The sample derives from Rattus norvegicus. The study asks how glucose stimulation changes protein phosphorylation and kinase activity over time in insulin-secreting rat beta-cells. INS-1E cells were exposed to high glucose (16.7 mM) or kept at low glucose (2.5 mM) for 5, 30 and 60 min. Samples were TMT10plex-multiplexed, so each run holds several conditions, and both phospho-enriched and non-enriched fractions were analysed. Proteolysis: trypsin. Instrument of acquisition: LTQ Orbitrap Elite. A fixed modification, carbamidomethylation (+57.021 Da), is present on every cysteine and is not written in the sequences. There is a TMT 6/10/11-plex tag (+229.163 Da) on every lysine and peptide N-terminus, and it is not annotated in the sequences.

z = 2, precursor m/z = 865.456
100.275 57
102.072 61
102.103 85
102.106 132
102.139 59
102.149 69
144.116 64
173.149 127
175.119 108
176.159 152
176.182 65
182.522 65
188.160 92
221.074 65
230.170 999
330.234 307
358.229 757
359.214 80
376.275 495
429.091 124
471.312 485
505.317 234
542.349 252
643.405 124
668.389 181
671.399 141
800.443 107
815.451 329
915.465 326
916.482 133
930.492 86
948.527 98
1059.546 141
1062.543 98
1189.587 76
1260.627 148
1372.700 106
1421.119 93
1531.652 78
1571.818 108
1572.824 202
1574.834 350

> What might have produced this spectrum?
1. QIAEEDFYEK | 99%

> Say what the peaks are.
230.17 is tag ion; 358.23 is b_1; 376.28 is y_1; 471.31 is b_2; 815.45 is y_4; 915.47 is b_6; 330.23 is a_1; 542.35 is b_3; 505.32 is y_2; 668.39 is y_3; 671.40 is b_4; 800.44 is b_5; 1372.70 is y_9; 1062.54 is b_7; 930.49 is y_5

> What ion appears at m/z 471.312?
m/z 471.312 is b_2: the first 2 residues (QI), charge 1+.